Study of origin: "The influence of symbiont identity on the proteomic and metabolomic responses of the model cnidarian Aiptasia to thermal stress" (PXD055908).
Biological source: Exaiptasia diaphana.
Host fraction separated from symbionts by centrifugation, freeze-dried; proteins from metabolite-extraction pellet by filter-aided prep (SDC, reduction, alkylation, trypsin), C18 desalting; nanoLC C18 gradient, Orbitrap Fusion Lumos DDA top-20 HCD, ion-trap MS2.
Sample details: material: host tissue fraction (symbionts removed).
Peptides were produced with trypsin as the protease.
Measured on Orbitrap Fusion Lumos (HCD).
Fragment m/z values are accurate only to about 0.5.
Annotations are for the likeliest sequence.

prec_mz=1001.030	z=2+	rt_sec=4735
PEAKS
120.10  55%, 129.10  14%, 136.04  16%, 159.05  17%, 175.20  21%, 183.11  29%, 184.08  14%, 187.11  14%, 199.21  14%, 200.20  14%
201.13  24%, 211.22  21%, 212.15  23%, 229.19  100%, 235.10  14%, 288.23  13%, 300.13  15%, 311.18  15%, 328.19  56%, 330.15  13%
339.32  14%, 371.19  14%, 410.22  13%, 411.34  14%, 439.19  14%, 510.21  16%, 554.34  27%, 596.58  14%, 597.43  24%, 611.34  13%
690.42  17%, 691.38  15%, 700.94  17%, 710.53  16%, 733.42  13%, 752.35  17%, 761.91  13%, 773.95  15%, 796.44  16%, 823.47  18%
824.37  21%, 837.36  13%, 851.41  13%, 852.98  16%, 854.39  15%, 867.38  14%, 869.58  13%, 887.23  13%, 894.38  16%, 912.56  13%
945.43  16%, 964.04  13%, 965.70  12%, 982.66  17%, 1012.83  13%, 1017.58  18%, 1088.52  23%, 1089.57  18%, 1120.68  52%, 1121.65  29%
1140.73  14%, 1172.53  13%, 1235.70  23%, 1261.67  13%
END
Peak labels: F immonium 120.10; y1-H2O 129.10; a2 201.13; b2-H2O 211.22; b2-NH3 212.15; b2 229.19; a3 300.13; b3-NH3 311.18; b3 328.19; y4 510.21; y5 597.43; y6 710.53; y7 823.47; y16++ 887.23; y10 1120.68; y10 13C 1121.65; y11 1235.70
What it could be:
1. NNVPILDDPTVLISEFSK - 0.90
Mods: none | Molecular formula: C90H145N21O30 | Calculated mass: 2000.0466 Da | Explained intensity: 41% | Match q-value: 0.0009 | Organism: Exaiptasia diaphana | Order not shown by the fragments: P4-D7, P9-V11, E15-K18